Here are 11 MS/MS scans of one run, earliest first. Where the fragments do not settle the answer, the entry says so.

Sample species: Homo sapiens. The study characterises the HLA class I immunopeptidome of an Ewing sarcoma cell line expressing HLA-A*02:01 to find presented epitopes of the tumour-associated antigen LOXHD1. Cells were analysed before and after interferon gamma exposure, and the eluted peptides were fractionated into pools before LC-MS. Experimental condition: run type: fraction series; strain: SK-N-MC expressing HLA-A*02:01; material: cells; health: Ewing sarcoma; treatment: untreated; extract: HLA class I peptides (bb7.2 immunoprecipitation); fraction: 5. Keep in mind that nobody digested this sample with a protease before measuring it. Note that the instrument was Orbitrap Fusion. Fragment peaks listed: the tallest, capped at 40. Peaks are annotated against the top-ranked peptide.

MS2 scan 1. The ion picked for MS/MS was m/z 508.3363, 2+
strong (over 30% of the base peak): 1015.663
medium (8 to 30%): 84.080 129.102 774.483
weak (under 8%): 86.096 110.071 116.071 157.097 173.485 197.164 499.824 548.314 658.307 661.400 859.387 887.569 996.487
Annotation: 661.40 = y6; 774.48 = y7 +L; 887.57 = y8 +L; 499.82 = precursor-NH3²⁺; 1015.66 = precursor; 84.08 = imm. K-NH3; 86.10 = imm. L/I
Possible peptides:
1. KLLGSTKRL | strong
2. KLLLSRGKT | very weak
Different peptides fit this precursor.
Theoretical neutral mass: 1014.6550 Da | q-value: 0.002 | Protein: Caskin-2 (CASKIN2, Q8WXE0)

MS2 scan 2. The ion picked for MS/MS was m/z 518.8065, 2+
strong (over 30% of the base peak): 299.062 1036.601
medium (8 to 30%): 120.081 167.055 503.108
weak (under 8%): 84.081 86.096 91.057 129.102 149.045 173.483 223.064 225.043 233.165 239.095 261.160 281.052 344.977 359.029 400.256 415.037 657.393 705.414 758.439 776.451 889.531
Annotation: 705.41 = y6; 776.45 = y7 +A; 889.53 = y8 +L; 261.16 = b2 +FL; 758.44 = y7-H2O; 233.17 = a2; 1036.60 = precursor; 84.08 = imm. K-NH3; 86.10 = imm. L/I; 120.08 = imm. F
Possible peptides:
1. FLASKLKET | strong
Theoretical neutral mass: 1035.5964 Da | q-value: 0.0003 | Protein: G1/S-specific cyclin-D2 (CCND2, P30279)

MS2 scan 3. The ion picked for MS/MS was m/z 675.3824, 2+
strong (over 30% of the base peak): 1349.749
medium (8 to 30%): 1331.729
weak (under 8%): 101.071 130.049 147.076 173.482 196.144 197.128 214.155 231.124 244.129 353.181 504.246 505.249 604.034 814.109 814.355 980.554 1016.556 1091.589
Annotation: 147.08 = y1 +Q; 980.55 = y9; 130.05 = y1-NH3; 1091.59 = y10-NH3; 353.18 = b3-NH3; 1016.56 = b9-NH3; 101.07 = a1; 214.16 = a2; 1349.75 = precursor
Possible peptides:
1. QLQEGKHVIGLQ | weak

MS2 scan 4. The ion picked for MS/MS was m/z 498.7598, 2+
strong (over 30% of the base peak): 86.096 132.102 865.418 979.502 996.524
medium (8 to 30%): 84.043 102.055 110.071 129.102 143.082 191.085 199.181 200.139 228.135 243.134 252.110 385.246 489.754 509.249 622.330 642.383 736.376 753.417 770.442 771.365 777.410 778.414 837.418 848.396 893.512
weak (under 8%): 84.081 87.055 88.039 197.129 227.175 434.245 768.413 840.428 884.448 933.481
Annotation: 132.10 = y1 +L; 840.43 = y7; 509.25 = b5; 622.33 = b6 +I; 736.38 = b7 +N; 865.42 = b8 +E; 243.13 = y2-H2O; 848.40 = b8-NH3; 129.10 = a2; 837.42 = a8; 489.75 = precursor-H2O²⁺; 200.14 = internal-IN-CO; 228.14 = internal-IN; 252.11 = internal-NH; 84.04 = imm. E-H2O; 86.10 = imm. L/I; 87.06 = imm. N; 102.06 = imm. E; 110.07 = imm. H
Possible peptides:
1. GVNHTINEL | very strong
Theoretical neutral mass: 995.5036 Da | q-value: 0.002 | Protein: Phosphatidylinositol 5-phosphate 4-kinase type-2 beta (PIP4K2B, P78356)

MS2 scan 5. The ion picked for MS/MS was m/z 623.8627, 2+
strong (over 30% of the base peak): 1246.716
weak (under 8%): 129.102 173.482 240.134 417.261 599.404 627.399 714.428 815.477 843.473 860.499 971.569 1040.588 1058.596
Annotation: 417.26 = b3 +RLF; 627.40 = b5 +PL; 714.43 = b6 +S; 843.47 = b7 +E; 971.57 = b8 +K; 1058.60 = b9 +S; 1040.59 = b9-H2O; 599.40 = a5; 815.48 = a7; 1246.72 = precursor
Possible peptides:
1. RLFPLSEKSGL | strong
Theoretical neutral mass: 1245.7081 Da | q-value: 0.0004 | Protein: THO complex subunit 1 (THOC1, Q96FV9)

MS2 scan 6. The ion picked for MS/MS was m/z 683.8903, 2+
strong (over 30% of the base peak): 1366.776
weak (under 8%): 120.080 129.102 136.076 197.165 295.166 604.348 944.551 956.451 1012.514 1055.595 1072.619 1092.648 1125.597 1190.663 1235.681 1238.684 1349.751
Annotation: 295.17 = y2 +YL; 1012.51 = y8; 1125.60 = y9 +L; 1238.68 = y10 +I; 944.55 = b8; 1072.62 = b9 +Q; 1235.68 = b10 +Y; 1055.60 = b9-NH3; 1366.78 = precursor; 120.08 = imm. F; 136.08 = imm. Y
Possible peptides:
1. KILGKEFQQYL | strong
Theoretical neutral mass: 1365.7656 Da | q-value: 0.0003 | Protein: Importin-5 (IPO5, O00410)

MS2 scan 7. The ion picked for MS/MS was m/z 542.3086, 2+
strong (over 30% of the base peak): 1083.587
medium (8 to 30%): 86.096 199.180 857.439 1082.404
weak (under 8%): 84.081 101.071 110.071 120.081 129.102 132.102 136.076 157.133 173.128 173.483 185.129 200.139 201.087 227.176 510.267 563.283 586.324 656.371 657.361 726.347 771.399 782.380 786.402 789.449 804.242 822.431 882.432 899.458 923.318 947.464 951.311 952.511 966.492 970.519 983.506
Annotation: 132.10 = y1 +L; 586.32 = y4 +KYY; 657.36 = y5 +A; 786.40 = y6 +E; 857.44 = y7 +A; 970.52 = y8 +L; 227.18 = b2 +LL; 789.45 = b7; 952.51 = b8 +Y; 199.18 = a2; 84.08 = imm. K-NH3; 86.10 = imm. L/I; 136.08 = imm. Y
Possible peptides:
1. LLAEAKYYL | very strong
Theoretical neutral mass: 1082.6012 Da | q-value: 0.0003 | Protein: BTB/POZ domain-containing adapter for CUL3-mediated RhoA degradation protein 3 (KCTD10, Q9H3F6)

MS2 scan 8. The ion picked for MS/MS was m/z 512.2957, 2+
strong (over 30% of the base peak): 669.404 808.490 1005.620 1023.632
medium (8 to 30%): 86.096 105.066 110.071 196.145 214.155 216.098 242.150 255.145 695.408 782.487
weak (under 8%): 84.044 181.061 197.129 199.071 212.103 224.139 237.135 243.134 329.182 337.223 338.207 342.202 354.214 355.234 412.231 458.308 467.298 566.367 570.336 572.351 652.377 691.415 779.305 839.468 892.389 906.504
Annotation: 255.15 = y2 +HV; 354.21 = y3 +V; 467.30 = y4 +L; 566.37 = y5 +V; 695.41 = y6 +E; 808.49 = y7 +L; 216.10 = b2 +SQ; 329.18 = b3 +L; 906.50 = b8; 237.14 = y2-H2O; 199.07 = b2-NH3; 342.20 = internal-LEV; 84.04 = imm. E-H2O; 86.10 = imm. L/I; 110.07 = imm. H
Possible peptides:
1. SQLEVLVHV | very strong
Theoretical neutral mass: 1022.5760 Da | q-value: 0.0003 | Protein: NXPE family member 3 (NXPE3, Q969Y0)

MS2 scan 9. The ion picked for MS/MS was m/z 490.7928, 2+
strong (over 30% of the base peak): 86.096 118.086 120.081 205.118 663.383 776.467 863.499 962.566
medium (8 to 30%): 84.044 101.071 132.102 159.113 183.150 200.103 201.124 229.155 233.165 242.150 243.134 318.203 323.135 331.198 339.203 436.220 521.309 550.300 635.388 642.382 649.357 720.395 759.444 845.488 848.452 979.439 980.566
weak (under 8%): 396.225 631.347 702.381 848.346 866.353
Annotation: 118.09 = y1 +V; 205.12 = y2 +S; 318.20 = y3 +L; 642.38 = y7; 339.20 = b3 +PLQ; 396.23 = b4 +G; 550.30 = b6 +PG; 663.38 = b7 +L; 776.47 = b8 +L; 863.50 = b9 +S; 759.44 = b8-NH3; 845.49 = b9-H2O; 183.15 = a2; 635.39 = a7; 201.12 = internal-LS; 242.15 = internal-LQ; 84.04 = imm. Q-NH3; 86.10 = imm. L/I; 101.07 = imm. Q
Possible peptides:
1. PLQGPGLLSV | very strong
Theoretical neutral mass: 979.5702 Da | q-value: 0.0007 | Protein: Nuclear pore complex protein Nup155 (NUP155, O75694)

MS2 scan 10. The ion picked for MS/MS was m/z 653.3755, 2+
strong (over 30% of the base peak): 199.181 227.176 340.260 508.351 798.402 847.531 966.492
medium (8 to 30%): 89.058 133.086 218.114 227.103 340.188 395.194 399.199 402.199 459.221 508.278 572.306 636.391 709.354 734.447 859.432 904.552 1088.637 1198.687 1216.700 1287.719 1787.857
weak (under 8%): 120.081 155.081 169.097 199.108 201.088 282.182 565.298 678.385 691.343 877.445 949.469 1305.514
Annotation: 218.11 = y2 +QA; 402.20 = y4 +PS; 459.22 = y5 +G; 572.31 = y6 +L; 798.40 = y8 +PE; 966.49 = y10 +PA; 227.18 = b2 +LL; 340.26 = b3 +L; 508.35 = b5 +PA; 734.45 = b7 +PE; 847.53 = b8 +L; 904.55 = b9 +G; 1088.64 = b11 +PS; 1216.70 = b12 +Q; 201.09 = y2-NH3; 949.47 = y10-NH3; 1198.69 = b12-H2O; 199.18 = a2; 155.08 = internal-GP; 169.10 = internal-PA; 199.11 = internal-PE-CO; 227.10 = internal-PE; 282.18 = internal-LPA; 340.19 = internal-PEL; 395.19 = internal-PAPE; 508.28 = internal-PAPEL; 565.30 = internal-PAPELG
Possible peptides:
1. LLLPAPELGPSQA | very strong
Theoretical neutral mass: 1304.7340 Da | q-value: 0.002 | Protein: Protein canopy homolog 3 (CNPY3, Q9BT09)

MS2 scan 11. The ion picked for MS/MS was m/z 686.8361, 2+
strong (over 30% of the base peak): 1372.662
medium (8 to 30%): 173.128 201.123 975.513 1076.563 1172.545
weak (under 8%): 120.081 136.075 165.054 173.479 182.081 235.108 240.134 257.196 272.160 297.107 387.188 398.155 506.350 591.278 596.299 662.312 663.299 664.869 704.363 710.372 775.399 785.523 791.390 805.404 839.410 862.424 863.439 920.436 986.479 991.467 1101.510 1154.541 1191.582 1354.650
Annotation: 182.08 = y1 +Y; 297.11 = y2 +D; 398.16 = y3 +T; 710.37 = y6 +KAL; 839.41 = y7 +E; 986.48 = y8 +F; 1101.51 = y9 +D; 1172.55 = y10 +A; 201.12 = b2 +SL; 272.16 = b3 +A; 387.19 = b4 +D; 663.30 = b6 +FE; 791.39 = b7 +K; 862.42 = b8 +A; 975.51 = b9 +L; 1076.56 = b10 +T; 1191.58 = b11 +D; 596.30 = b11²⁺; 1154.54 = y10-H2O; 173.13 = a2; 1372.66 = precursor; 120.08 = imm. F; 136.08 = imm. Y
Possible peptides:
1. SLADFEKALTDY | very strong
Theoretical neutral mass: 1371.6558 Da | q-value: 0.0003 | Protein: 26S proteasome non-ATPase regulatory subunit 11 (PSMD11, O00231)